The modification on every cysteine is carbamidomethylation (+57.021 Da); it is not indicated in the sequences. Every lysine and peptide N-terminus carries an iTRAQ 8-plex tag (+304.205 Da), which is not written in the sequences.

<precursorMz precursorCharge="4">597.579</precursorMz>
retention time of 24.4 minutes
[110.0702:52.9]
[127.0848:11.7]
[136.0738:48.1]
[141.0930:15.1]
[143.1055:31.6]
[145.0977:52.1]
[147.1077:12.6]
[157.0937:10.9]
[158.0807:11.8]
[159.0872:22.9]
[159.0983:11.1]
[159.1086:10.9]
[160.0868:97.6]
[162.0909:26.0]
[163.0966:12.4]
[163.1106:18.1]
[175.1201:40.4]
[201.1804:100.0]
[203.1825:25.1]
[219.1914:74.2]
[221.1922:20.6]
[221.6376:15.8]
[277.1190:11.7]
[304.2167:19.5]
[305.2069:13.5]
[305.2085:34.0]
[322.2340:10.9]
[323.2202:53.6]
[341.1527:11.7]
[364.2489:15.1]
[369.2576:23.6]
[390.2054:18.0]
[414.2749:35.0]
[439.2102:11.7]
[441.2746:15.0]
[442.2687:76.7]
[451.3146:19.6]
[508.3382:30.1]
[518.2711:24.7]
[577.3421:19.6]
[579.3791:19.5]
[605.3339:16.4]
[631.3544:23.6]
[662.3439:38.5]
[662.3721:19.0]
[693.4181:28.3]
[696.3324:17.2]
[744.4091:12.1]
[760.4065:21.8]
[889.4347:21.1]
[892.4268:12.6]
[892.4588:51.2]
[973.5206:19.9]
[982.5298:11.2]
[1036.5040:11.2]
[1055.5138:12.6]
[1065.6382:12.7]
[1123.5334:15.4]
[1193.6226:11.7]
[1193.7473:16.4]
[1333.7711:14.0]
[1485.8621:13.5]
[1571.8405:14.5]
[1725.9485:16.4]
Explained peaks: 175.12 -> y1; 518.27 -> y4; 369.26 -> b1 2+; 631.35 -> y5; 760.41 -> y6; 889.43 -> y7; 390.21 -> y3; 696.33 -> y12-H2O 2+; 1123.53 -> y9; 1333.77 -> b8-H2O; 1065.64 -> b5; 1036.50 -> y8
Potential peptides:
#1 KGSPSAQSFEELQSQR (probable, 90%)
Mods: only the fixed ones
Theoretical neutral mass: 2386.2702 Da
Share of listed intensity explained: 15%
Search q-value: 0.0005
Source protein: Twist-related protein 2 (Twist2, Q9D030)
Residues: 53-68

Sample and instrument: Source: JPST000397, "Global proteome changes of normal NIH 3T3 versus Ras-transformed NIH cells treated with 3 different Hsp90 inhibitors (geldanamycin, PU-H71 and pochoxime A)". Origin (species): Mus musculus. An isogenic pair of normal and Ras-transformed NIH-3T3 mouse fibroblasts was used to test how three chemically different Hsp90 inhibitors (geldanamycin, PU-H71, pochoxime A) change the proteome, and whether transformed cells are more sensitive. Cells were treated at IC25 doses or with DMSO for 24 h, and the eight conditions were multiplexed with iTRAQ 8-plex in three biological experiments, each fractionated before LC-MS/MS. The protease here was trypsin. The instrument was TripleTOF 5600.